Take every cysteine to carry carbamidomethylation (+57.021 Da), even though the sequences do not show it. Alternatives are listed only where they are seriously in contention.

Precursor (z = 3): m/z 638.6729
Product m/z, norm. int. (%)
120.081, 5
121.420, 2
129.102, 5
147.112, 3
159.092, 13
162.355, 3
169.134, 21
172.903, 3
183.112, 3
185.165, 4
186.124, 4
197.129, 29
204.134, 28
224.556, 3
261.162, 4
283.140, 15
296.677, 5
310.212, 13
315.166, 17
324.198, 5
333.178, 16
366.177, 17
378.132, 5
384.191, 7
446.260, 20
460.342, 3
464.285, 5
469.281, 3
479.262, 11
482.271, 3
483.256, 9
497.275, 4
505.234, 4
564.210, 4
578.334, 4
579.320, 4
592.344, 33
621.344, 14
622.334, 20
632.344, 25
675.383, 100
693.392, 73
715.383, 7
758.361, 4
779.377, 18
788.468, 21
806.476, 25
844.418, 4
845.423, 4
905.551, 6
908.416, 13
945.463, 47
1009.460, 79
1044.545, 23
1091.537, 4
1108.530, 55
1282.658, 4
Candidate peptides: {"PVLPGQTLVTEM[Oxidation]WLEGK": 0.98}
PTMs: oxidation on M12; Theoretical neutral mass: 1912.9968 Da; Precursor mass error: +0.0 ppm; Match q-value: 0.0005; Protein: Peroxisomal multifunctional enzyme type 2 (LOC113504311, A0A7E5WQC5); Residues: 549-565; Species: Trichoplusia ni; Residues whose order the peaks leave open: P1-V2, P4-G5
Peak assignments: 129.102 [y1-H2O]; 147.112 [y1]; 159.092 [imm. W]; 169.134 [a2]; 186.124 [y2-H2O]; 197.129 [b2]; 204.134 [y2]; 283.140 [internal PGQ]; 310.212 [b3]; 315.166 [y3-H2O]; 333.178 [y3]; 378.132 [internal TEM[Oxidation]]; 446.260 [y4]; 464.285 [b5]; 505.234 [y8++]; 564.210 [internal TEM[Oxidation]W]; 592.344 [b6]; 632.344 [y5]; 675.383 [b7-H2O]; 693.392 [b7]; 779.377 [y6]; 788.468 [b8-H2O]; 806.476 [b8]; 844.418 [y7-CH4SO]; 845.423 [y7-CH4SO isotope]; 905.551 [b9]; 908.416 [y7]; 945.463 [y8-CH4SO]; 1009.460 [y8]; 1108.530 [y9]; 1282.658 [b12]

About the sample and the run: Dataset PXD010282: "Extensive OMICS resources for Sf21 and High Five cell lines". Species listed for the study: Spodoptera frugiperda and Trichoplusia ni. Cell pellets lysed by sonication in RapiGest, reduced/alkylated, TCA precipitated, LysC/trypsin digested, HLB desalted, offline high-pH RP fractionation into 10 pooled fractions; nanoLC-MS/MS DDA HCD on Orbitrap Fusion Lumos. Sample details: strain: High Five; material: cells; extract: tryptic peptides, high pH reversed-phase prefractionated; method: MaxQuant Andromeda peak list, HCD FTMS. The sample was digested using trypsin. The software merged each recognised isotope cluster into one peak at charge 1.